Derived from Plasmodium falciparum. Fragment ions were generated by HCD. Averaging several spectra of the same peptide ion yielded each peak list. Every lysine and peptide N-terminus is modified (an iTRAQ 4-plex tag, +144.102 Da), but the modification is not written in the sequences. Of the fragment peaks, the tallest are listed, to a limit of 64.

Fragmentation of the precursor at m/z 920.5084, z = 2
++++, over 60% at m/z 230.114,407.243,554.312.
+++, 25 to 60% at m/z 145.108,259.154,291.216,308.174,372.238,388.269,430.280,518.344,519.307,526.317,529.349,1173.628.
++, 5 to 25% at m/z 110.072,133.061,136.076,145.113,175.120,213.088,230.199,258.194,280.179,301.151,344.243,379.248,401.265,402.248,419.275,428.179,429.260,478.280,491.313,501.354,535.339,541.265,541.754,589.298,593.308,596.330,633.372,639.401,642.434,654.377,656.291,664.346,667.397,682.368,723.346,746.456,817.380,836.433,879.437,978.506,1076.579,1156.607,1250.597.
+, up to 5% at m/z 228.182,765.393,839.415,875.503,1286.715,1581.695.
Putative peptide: YVFLPSNEIDVQK (almost certain)
Modifications: only the fixed ones
Calculated mass: 1839.0022 Da
Matched intensity: 52%
Residues the ladder does not order: S6-N7
Matched peaks: 291.216 [y1+]; 419.275 [y2+]; 518.344 [y3+]; 633.372 [y4+]; 746.456 [y5+]; 875.503 [y6+]; 1076.579 [y8+]; 1173.628 [y9+]; 1286.715 [y10+]; 308.174 [b1+]; 407.243 [b2+]; 554.312 [b3+]; 667.397 [b4+]; 401.265 [y2-H2O+]; 402.248 [y2-NH3+]; 1156.607 [y9-NH3+]; 280.179 [a1+]; 379.248 [a2+]; 526.317 [a3+]; 639.401 [a4+]; 428.179 [internal PSNE]; 541.265 [internal PSNEI]; 656.291 [internal PSNEID]; 136.076 [Y immonium]; 145.108 [cleaved tag]